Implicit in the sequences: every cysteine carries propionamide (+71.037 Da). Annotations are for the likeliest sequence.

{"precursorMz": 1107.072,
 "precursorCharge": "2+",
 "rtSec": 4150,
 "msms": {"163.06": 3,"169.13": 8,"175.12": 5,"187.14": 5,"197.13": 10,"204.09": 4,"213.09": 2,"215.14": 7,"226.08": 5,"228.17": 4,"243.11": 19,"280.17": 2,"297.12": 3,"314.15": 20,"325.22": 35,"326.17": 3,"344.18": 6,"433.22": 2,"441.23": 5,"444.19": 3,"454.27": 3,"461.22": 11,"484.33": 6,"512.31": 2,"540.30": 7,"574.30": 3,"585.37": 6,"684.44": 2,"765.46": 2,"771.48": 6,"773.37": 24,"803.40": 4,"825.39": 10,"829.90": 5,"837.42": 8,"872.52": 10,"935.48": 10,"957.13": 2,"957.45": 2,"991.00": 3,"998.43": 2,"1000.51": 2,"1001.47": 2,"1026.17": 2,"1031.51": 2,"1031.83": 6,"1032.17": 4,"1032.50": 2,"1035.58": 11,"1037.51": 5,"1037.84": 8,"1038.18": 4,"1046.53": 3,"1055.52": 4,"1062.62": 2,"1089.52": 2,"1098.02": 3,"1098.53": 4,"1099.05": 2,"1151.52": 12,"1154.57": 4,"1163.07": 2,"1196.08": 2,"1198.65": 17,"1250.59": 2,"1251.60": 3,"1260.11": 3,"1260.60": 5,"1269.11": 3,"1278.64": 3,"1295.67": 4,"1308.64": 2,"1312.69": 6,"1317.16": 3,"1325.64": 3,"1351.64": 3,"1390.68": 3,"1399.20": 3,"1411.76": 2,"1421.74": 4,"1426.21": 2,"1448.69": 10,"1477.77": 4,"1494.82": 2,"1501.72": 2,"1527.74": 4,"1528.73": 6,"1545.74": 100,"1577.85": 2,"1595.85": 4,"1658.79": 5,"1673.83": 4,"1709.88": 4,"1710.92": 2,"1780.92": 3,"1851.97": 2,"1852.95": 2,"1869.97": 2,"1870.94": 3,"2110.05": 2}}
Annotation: 175.12 = y1 +R, 825.39 = y7, 1151.52 = y10 +PND, 1250.59 = y11 +V, 1351.64 = y12 +T, 1448.69 = y13 +P, 1545.74 = y14 +P, 773.37 = y14^2+, 1673.83 = y15 +K, 837.42 = y15^2+, 1869.97 = y17 +PV, 935.48 = y17^2+, 215.14 = b2 +TL, 344.18 = b3 +E, 441.23 = b4 +P, 540.30 = b5 +V, 765.46 = b7 +KP, 1062.62 = b10 +PTV, 1870.94 = b17, 1527.74 = y14-H2O, 1528.73 = y14-NH3, 991.00 = y18-H2O^2+, 197.13 = b2-H2O, 326.17 = b3-H2O, 187.14 = a2, 228.17 = int VK, 325.22 = int PVK, 454.27 = int EPVK
Shortlist:
- TLEPVKPPTVPNDYMTSPAR (secure)
Monoisotopic mass: 2212.1198 Da
Bond coverage: 12 of 19
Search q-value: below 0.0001
Residues whose order the peaks leave open: T1-L2, P11-D13, Y14-S17, P18-A19

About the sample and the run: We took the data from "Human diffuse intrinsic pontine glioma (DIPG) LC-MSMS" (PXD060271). Origin (species): Homo sapiens. The peptides come from proteins digested with trypsin. Fragmentation: HCD; instrument: Q Exactive HF.